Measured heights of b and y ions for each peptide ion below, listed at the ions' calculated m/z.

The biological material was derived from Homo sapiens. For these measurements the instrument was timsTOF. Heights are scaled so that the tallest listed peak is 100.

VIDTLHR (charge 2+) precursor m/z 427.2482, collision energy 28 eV
312.18; 9 y2
328.19; 6 b3
425.26; 5 y3
526.31; 35 y4
641.34; 100 y5
679.38; 3 b6
754.42; 34 y6

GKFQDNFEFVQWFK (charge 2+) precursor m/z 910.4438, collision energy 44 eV
294.18; 70 y2
480.26; 40 y3
576.28; 36 b5
608.32; 64 y4
707.39; 48 y5
837.39; 65 b7
854.46; 100 y6
983.50; 44 y7
1113.50; 85 b9
1130.57; 8 y8
1212.57; 24 b10
1244.61; 42 y9
1340.63; 34 b11
1359.64; 40 y10

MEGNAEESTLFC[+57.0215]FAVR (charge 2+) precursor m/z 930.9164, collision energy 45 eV
261.09; 100 b2
318.11; 58 b3
345.22; 54 y3
432.15; 71 b4
492.29; 29 y4
503.19; 38 b5
632.23; 23 b6
652.32; 69 y5
761.28; 19 b7
799.39; 74 y6
848.31; 56 b8
912.48; 44 y7
949.36; 46 b9
1013.52; 41 y8
1062.44; 51 b10
1100.56; 45 y9
1229.60; 35 y10
1358.64; 15 y11
1429.68; 45 y12

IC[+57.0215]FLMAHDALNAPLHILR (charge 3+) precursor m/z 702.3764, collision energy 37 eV
274.12; 79 b2
374.75; 97 y6(2+)
421.19; 69 b3
530.24; 22 b9(2+)
538.35; 64 y4
559.35; 53 y10(2+)
586.78; 84 b10(2+)
643.80; 93 b11(2+)
651.43; 44 y5
665.31; 58 b5
685.39; 94 y12(2+)
736.35; 34 b6
748.48; 100 y6
786.43; 48 y14(2+)
842.97; 32 y15(2+)
873.41; 60 b7
909.46; 42 b16(2+)
916.50; 80 y16(2+)
933.56; 44 y8
996.52; 50 y17(2+)
1046.65; 57 y9
1117.68; 26 y10
1369.77; 21 y12

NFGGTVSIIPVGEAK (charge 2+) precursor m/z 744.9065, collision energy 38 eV
262.12; 40 b2
319.14; 40 b3
347.19; 100 y3
404.21; 55 y4
477.21; 40 b5
576.28; 38 b6
600.34; 82 y6
663.31; 27 b7
713.42; 43 y7
776.39; 20 b8
826.50; 16 y8
889.48; 59 b9
913.54; 45 y9
1012.60; 46 y10
1113.65; 25 y11
1170.67; 23 y12
1227.69; 57 y13

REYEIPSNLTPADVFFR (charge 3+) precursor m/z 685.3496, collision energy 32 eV
426.22; 60 y7(2+)
449.21; 52 b3
682.35; 100 y12(2+)
691.34; 52 b5
754.39; 60 y6
851.44; 48 y7
952.49; 74 y8
989.47; 46 b8
1065.57; 46 y9

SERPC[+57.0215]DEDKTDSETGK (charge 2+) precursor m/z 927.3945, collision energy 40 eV
305.18; 85 y3
737.33; 100 y7
745.29; 82 b6
865.43; 73 y8
989.36; 100 b8
1333.53; 71 b11

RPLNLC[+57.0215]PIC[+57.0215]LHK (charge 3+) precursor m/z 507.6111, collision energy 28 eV
284.17; 42 y2
367.25; 42 b3
377.71; 82 b6(2+)
384.22; 80 y6(2+)
397.26; 27 y3
481.29; 48 b4
557.29; 31 y4
594.37; 88 b5
670.37; 36 y5
754.40; 51 b6
767.42; 100 y6
927.45; 33 y7

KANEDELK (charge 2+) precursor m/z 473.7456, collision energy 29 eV
260.20; 19 y2
389.24; 27 y3
443.22; 56 b4
504.27; 23 y4
558.25; 50 b5
687.29; 39 b6
747.35; 34 y6
800.38; 26 b7
818.39; 100 y7

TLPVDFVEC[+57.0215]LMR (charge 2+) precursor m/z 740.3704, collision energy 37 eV
411.26; 100 b4
419.24; 77 y3
579.27; 79 y4
954.45; 65 y7
1069.48; 61 y8
1168.55; 77 y9
1265.60; 79 y10

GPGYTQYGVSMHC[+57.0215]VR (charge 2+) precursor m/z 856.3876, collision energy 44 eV
571.28; 100 y4
604.27; 50 b6
702.32; 36 y5
767.34; 51 b7
789.35; 38 y6
888.42; 22 y7
945.44; 53 y8
1108.50; 80 y9
1236.56; 61 y10